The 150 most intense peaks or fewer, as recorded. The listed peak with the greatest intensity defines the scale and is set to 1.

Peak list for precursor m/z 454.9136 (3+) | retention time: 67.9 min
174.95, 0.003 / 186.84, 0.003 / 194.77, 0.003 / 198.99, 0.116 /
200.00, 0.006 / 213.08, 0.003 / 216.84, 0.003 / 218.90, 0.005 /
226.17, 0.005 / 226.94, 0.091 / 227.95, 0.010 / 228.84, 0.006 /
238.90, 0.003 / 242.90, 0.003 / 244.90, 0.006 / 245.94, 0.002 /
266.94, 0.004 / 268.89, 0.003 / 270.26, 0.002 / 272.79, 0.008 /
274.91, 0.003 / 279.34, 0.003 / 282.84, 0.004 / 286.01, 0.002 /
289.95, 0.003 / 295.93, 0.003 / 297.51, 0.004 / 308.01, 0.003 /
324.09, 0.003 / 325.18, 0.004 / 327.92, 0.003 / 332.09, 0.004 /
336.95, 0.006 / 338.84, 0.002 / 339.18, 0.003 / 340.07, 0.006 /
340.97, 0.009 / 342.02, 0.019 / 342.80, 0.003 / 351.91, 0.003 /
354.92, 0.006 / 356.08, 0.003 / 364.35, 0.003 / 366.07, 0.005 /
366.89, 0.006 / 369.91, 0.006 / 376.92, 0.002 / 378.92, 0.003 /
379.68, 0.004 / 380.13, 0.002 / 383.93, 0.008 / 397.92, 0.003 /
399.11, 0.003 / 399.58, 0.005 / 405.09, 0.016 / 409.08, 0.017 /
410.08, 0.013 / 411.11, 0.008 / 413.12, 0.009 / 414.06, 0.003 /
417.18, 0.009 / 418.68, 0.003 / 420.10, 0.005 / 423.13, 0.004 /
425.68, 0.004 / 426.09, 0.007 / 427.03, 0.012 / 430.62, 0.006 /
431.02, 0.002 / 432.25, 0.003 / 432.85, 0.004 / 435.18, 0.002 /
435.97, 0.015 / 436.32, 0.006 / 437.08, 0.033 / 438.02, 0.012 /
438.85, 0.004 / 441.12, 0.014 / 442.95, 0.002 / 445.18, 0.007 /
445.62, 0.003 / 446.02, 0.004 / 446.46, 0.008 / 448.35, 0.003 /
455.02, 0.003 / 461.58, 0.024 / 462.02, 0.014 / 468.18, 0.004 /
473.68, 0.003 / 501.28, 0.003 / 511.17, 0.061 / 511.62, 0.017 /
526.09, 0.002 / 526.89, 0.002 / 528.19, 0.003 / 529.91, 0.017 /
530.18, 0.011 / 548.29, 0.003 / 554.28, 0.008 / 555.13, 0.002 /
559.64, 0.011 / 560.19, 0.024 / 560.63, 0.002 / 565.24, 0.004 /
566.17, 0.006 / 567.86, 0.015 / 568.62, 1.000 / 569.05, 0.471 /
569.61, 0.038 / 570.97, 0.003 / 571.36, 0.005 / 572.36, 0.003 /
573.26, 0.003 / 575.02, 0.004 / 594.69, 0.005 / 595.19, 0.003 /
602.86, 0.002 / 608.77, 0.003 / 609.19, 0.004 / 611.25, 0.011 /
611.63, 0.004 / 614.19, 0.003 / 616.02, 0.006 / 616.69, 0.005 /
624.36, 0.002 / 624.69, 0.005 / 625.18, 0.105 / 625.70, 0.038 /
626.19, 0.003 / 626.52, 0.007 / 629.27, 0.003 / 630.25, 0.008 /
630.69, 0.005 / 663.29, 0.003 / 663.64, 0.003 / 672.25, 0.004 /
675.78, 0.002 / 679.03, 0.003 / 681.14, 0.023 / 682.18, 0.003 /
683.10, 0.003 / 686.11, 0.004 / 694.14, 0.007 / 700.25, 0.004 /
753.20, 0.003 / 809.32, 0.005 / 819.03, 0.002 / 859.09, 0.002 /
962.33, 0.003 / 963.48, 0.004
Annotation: a2 = 198.99 | b2 = 226.94 | y3 = 437.08 | y3+i = 438.02 | y7^2 = 461.58 | y8^2 = 511.17 | y9^2 = 568.62 | y10^2 = 625.18 | y5 = 681.14 | y5+i = 682.18
Best candidate: LLDVIKDEFDR 99%
Mods: none
Molecular formula: C61H99N15O20
Calculated mass: 1361.7191 Da
Precursor mass error: -0.1 ppm
Backbone bonds with an ion: 6 of 10
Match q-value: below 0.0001
Precursor neutral mass: 1361.719 Da
Order not shown by the fragments: I5-K6, D7-E8, F9-R11

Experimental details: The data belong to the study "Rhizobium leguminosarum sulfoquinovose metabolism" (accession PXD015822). The sample was sourced from Rhizobium cf. leguminosarum. Conditions of this sample: material: whole cell lysate; treatment: sulfoquinovose. Enzyme used for proteolysis: trypsin. Instrument = LTQ Orbitrap Elite; fragmentation = CID. The fragment scans are low resolution (about ±0.5 m/z).